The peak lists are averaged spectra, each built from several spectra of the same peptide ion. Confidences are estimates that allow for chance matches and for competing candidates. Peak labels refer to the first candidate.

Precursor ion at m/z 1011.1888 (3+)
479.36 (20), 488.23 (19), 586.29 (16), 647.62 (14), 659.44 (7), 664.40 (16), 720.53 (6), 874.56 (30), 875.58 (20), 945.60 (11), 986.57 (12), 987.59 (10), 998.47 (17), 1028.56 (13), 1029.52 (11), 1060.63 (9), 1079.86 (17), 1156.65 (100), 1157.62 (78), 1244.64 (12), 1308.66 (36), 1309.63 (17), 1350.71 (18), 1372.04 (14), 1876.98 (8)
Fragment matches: y5 = 479.36; y7 +GQ = 664.40; y9 +PI = 874.56; y10 +A = 945.60; y13 2+ +HPN = 647.62; y14 +G = 1350.71; b10 = 986.57; b22 2+ = 1079.86; b22 3+ = 720.53; y12 or b12 = 1156.65; y9 M+1 = 875.58; b10 M+1 = 987.59
Top hit: KPPEM[Oxidation]TSGAAVAPLTTIGHPNAPIGQSTSGK, fairly high, 90%
Theoretical neutral mass: 3030.5444 Da
Matched intensity: 52%
Cleavages seen: 7 of 30
Stretches of unproven order: K1-A10, V11-I17, H19-N21, P23-I24, G25-Q26, S27-K31

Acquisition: Sample origin: Zea mays. Peptide fragmentation: HCD. Low-resolution MS/MS; allow 0.5 m/z on fragment masses.